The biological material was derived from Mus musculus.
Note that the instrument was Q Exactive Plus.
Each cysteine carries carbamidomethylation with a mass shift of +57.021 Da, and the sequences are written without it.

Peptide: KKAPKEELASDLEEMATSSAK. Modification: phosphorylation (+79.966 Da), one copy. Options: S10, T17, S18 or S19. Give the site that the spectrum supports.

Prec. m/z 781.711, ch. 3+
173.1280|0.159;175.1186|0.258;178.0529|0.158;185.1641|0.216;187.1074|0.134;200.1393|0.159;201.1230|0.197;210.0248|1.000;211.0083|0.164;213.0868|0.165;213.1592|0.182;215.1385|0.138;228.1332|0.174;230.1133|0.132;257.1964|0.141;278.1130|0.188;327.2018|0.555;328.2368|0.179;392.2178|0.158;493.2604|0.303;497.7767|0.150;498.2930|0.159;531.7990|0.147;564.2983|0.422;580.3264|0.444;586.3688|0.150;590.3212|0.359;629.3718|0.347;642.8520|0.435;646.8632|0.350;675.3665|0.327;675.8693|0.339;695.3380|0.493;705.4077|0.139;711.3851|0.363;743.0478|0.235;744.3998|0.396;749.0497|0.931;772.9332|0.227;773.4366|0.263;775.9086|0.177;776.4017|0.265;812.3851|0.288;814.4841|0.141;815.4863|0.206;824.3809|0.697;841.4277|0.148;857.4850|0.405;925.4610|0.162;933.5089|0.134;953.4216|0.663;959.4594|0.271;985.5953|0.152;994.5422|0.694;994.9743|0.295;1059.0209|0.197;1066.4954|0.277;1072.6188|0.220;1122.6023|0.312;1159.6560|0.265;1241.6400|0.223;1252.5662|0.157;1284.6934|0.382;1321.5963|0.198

S10 is the site: KKAPKEELAS(+79.97)DLEEMATSSAK. The observation of y7 at 695.3380, y8 at 824.3809 and y9 at 953.4216 is consistent with S10 and inconsistent with T17. Ion(s) y7 at 695.3380, y8 at 824.3809 and y9 at 953.4216: match for S10, no match for S18. There is a fit between y7 at 695.3380, y8 at 824.3809 and y9 at 953.4216 and S10, and none between y7 at 695.3380, y8 at 824.3809 and y9 at 953.4216 and S19.

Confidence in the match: very strong
Fragment annotation: 493.26 -> y5, 564.30 -> y6, 695.34 -> y7, 824.38 -> y8, 953.42 -> y9, 257.20 -> b2, 328.24 -> b3, 498.29 -> b9^2, 200.14 -> y2-H2O, 201.12 -> y2-NH3, 1321.60 -> y13-H3PO4, 959.46 -> y18-H3PO4^2, 994.97 -> y19-H3PO4^2, 1059.02 -> y20-H3PO4^2, 590.32 -> b11-H3PO4^2, 646.86 -> b12-H3PO4^2, 711.39 -> b13-H3PO4^2, 775.91 -> b14-H3PO4^2, 841.43 -> b15-H3PO4^2, 749.05 -> p-H3PO4^3, 776.40 -> b14-H3PO4^2+i